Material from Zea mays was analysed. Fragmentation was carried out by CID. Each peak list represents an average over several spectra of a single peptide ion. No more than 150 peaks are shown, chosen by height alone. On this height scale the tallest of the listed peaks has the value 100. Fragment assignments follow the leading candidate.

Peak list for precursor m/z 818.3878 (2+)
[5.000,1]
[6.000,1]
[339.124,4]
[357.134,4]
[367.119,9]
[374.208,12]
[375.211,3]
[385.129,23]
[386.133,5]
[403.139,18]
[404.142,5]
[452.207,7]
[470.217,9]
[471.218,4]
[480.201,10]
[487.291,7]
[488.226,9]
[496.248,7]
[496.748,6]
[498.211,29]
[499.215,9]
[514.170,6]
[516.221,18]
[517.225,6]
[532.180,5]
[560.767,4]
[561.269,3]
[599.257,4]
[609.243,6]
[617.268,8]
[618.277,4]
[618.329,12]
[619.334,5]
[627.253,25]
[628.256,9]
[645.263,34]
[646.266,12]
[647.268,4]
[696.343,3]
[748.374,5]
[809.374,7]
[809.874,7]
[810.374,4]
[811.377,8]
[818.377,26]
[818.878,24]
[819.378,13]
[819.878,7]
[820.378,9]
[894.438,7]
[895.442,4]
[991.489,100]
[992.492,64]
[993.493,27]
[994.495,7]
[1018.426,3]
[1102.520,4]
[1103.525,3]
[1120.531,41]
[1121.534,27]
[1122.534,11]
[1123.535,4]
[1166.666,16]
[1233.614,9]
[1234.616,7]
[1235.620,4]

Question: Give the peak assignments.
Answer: 374.208 -> y4, 487.291 -> y5 +I, 618.329 -> y6 +M, 894.438 -> y8 +FE, 991.489 -> y9 +P, 496.248 -> y9 2+, 1120.531 -> y10 +E, 560.767 -> y10 2+, 1233.614 -> y11 +I, 696.343 -> y13 2+ +GT, 403.139 -> b4, 516.221 -> b5 +I, 645.263 -> b6 +E, 1018.426 -> b9 +PFE, 1102.520 -> y10-H2O, 385.129 -> b4-H2O, 498.211 -> b5-H2O, 627.253 -> b6-H2O, 488.226 -> a5, 617.268 -> a6, 809.374 -> p-H2O 2+, 818.377 -> p 2+, 618.277 -> int(PFEMI), 375.211 -> y4 isotope, 386.133 -> b4-H2O isotope, 404.142 -> b4 isotope, 496.748 -> y9 2+ isotope, 499.215 -> b5-H2O isotope, 517.225 -> b5 isotope, 561.269 -> y10 2+ isotope, 619.334 -> y6 isotope, 628.256 -> b6-H2O isotope, 646.266 -> b6 isotope, 647.268 -> b6 2nd isotope, 809.874 -> p-H2O 2+ isotope, 810.374 -> p-H2O 2+ 2nd isotope, 818.878 -> p 2+ isotope, 819.378 -> p 2+ 2nd isotope, 819.878 -> p 2+ 3rd isotope, 895.442 -> y8 isotope, 992.492 -> y9 isotope, 993.493 -> y9 2nd isotope, 994.495 -> y9 3rd isotope, 1103.525 -> y10-H2O isotope, 1121.534 -> y10 isotope, 1122.534 -> y10 2nd isotope, 1123.535 -> y10 3rd isotope, 1234.616 -> y11 isotope, 1235.620 -> y11 2nd isotope

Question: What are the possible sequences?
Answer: EDGTIEPFEMIGAAR
Confidence in the match: 99%
Could also be: none in contention